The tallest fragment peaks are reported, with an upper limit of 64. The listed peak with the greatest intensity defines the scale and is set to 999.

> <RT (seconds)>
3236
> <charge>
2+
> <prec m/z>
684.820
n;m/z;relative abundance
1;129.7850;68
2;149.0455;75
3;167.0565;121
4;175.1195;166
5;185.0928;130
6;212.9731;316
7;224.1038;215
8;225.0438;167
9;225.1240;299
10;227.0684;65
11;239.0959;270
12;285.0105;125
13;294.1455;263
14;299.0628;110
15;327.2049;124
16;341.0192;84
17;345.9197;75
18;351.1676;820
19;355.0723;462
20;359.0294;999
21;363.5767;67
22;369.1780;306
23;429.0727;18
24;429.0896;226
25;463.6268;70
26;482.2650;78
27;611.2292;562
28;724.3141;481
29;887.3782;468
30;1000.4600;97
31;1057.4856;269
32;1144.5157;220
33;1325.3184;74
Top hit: [+27.9949]-VPSGLYLGTC[+45.9877]ER
Estimated probability: 90%
Lower-ranked matches: n/a
Mods: formylation on the N-terminus and methylthio (MMTS) blocking on C10 | Matched intensity: 53% | Backbone bonds with an ion: 7 of 11 | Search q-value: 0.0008 | Protein: Basement membrane-specific heparan sulfate proteoglycan core protein (Hspg2, Q05793) | Residues whose order the peaks leave open: V1-P2, G8-E11
Identified fragments: y(1) (175.12); PS internal (185.09); b(2) (225.12); b(3)-H2O (294.15); b(4)-H2O (351.17); b(4) (369.18); b(5) (482.27); y(5) (611.23); y(6) (724.31); y(7) (887.38); y(8) (1000.46); y(9) (1057.49); y(10) (1144.52)

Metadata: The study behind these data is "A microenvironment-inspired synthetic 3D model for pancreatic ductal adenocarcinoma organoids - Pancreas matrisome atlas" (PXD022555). Derived from Mus musculus. Sample conditions: strain: C57BL/6; material: pancreas; health: normal; extract: extracellular matrix proteins. The peptides result from digestion with trypsin. Spectra were acquired on Q Exactive HF-X.